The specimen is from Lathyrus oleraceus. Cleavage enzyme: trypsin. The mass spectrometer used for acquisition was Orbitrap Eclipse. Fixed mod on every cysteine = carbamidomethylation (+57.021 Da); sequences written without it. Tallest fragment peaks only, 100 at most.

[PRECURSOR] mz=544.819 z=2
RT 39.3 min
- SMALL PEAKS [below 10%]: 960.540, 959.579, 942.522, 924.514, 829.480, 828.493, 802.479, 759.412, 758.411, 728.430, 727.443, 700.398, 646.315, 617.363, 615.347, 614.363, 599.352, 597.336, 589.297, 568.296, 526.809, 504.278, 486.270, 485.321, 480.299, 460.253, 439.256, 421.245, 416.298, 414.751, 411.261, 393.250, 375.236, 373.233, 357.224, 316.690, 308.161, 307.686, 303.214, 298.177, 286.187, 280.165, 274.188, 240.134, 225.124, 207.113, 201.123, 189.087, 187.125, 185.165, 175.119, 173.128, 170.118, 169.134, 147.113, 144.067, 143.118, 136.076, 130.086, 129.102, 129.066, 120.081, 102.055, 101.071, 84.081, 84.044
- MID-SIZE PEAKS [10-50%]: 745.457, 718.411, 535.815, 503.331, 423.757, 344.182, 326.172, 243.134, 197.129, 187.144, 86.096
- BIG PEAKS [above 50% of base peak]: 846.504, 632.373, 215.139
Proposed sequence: EITLESLRK, confident, 99%
Chemical formula: C47H85N13O16 | Explained intensity: 79% | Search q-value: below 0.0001 | From protein: ABC transporter B member 25 (KIW84_021583, A0A9D4Y885) | Measured neutral mass: 1087.623 Da | Order not fixed by the main ion series: none
Assignments:
E-H2O immonium 84.04
K-NH3 immonium 84.08
L/I immonium 86.10
a1 102.06
y1-H2O 129.10
y1-NH3 130.09
y1 147.11
int(SL-CO) 173.13
int(SL) 201.12
a2 215.14
b2-H2O 225.12
b2 243.13
y2-NH3 286.19
y2 303.21
y5-H2O++ 307.69
y5++ 316.69
b3-H2O 326.17
b3 344.18
int(SLR) 357.22
y6++ 373.23
y7-H2O++ 414.75
y3 416.30
y7++ 423.76
b4-H2O 439.26
y8++ 480.30
y4-H2O 485.32
int(ESLR) 486.27
y4 503.33
parent-H2O++ 535.82
b5-H2O 568.30
y5-H2O 614.36
y5-NH3 615.35
y5 632.37
y6-H2O 727.44
y6-NH3 728.43
y6 745.46
y7-H2O 828.49
y7-NH3 829.48
y7 846.50
b8-H2O 924.51
b8 942.52